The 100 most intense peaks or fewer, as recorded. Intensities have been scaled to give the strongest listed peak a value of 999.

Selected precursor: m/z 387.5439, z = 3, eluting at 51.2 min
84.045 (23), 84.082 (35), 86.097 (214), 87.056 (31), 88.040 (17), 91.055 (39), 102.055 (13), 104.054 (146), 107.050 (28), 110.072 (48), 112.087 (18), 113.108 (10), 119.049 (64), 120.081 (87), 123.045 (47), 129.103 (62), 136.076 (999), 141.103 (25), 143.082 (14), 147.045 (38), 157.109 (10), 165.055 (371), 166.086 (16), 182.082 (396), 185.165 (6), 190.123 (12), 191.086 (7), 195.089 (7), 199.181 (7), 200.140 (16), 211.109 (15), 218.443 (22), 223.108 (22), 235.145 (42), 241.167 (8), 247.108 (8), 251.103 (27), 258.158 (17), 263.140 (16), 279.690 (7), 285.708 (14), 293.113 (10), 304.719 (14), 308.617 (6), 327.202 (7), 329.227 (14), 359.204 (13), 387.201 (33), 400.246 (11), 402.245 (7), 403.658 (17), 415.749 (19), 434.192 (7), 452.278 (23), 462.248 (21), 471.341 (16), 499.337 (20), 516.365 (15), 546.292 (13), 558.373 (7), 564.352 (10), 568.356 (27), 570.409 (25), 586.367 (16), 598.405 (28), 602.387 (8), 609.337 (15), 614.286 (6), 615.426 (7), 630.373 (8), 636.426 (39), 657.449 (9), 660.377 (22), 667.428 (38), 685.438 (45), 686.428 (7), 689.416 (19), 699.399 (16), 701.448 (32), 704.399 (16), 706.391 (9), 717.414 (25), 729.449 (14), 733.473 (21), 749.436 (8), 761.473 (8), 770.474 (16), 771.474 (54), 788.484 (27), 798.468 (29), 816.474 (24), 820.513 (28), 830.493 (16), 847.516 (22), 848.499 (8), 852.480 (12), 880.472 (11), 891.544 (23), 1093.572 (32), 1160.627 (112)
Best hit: RTKIVYSMY
Posterior probability: 95%
PTMs: none | Chemical formula: C53H85N13O14S | Theoretical neutral mass: 1159.6060 Da | Precursor mass error: +3.4 ppm | Explained intensity: 50%
Ions assigned: 84.082 immonium K-NH3 | 86.097 immonium L/I | 104.054 immonium M | 112.087 immonium R-NH3 | 136.076 immonium Y | 182.082 y1+ | 223.108 internal-YS-CO | 235.145 internal-VY-CO | 241.167 b4-H2O++ | 251.103 internal-YS | 258.158 b2+ | 263.140 internal-VY | 415.749 b7-H2O++ | 471.341 a4+ | 499.337 b4+ | 570.409 a5+ | 598.405 b5+ | 733.473 a6+ | 761.473 b6+ | 830.493 b7-H2O+ | 848.499 b7+

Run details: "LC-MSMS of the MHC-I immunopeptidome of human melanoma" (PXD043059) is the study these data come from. The sample analysed here came from Homo sapiens. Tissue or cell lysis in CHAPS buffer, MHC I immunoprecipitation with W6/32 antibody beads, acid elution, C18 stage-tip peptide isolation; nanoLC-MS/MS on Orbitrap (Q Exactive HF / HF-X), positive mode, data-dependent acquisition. Sample details: extract: MHC class I immunoprecipitated peptides. The peptides were analyzed without enzymatic digestion.